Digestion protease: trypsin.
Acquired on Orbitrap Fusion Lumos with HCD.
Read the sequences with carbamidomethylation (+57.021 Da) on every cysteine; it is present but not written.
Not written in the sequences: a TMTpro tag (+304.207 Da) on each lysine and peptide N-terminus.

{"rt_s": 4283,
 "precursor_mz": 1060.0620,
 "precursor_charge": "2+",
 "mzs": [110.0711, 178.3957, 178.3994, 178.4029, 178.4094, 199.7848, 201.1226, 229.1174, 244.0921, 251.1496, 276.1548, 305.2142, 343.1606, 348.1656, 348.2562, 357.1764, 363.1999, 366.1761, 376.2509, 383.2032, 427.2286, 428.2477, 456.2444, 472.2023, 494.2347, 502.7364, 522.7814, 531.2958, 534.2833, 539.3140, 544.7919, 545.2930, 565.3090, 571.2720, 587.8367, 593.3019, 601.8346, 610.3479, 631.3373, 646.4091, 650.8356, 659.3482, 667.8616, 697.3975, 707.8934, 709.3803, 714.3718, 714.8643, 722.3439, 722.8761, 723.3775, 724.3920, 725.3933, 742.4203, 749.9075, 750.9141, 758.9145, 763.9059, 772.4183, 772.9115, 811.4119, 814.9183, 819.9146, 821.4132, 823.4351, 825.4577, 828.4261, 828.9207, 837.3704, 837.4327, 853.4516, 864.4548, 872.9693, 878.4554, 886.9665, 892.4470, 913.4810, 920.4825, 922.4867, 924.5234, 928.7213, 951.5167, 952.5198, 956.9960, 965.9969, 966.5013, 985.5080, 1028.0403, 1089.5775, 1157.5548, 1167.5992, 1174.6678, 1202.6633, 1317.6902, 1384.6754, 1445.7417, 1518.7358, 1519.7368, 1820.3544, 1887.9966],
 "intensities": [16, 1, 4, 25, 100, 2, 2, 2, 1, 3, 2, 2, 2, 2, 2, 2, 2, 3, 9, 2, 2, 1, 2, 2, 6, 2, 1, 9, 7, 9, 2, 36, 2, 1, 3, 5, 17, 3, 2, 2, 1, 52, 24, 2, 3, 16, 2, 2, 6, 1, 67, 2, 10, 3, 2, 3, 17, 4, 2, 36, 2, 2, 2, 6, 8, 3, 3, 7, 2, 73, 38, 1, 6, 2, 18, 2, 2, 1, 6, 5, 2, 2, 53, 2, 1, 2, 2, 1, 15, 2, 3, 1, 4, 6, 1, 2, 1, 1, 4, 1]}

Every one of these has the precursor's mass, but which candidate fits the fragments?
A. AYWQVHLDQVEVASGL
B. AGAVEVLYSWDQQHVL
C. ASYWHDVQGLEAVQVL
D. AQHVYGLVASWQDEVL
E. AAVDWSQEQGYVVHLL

(A)
Tally of matched b and y ions: 18 for A, 1 for B, 2 for C, 2 for D and 1 for E.

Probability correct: 99%
Ions assigned:
  110.0711 imm. H
  201.1226 int. LD-CO
  229.1174 int. LD
  244.0921 int. DQ
  251.1496 int. HL
  276.1548 y3
  305.2142 cleaved tag
  343.1606 int. DQV
  348.2562 a1
  357.1764 int. LDQ
  366.1761 int. HLD
  376.2509 b1
  428.2477 y5-H2O
  456.2444 int. LDQV
  472.2023 int. DQVE
  494.2347 int. HLDQ
  539.3140 b2
  650.8356 b8-NH3 2+
  659.3482 b8 2+
  697.3975 a3
  714.3718 b9-H2O 2+
  714.8643 b9-NH3 2+
  723.3775 b9 2+
  725.3933 b3
  763.9059 b10-H2O 2+
  772.9115 b10 2+
  825.4577 a4
  828.4261 b11-H2O 2+
  828.9207 b11-NH3 2+
  837.4327 b11 2+
  853.4516 b4
  878.4554 b12-NH3 2+
  886.9665 b12 2+
  913.4810 b13-H2O 2+
  922.4867 b13 2+
  924.5234 a5
  952.5198 b5
  956.9960 b14-H2O 2+
  965.9969 b14 2+
  966.5013 b14 2+ isotope
  985.5080 b15-H2O 2+
  1089.5775 b6
  1167.5992 y11
  1174.6678 a7
  1202.6633 b7
  1317.6902 b8
  1445.7417 b9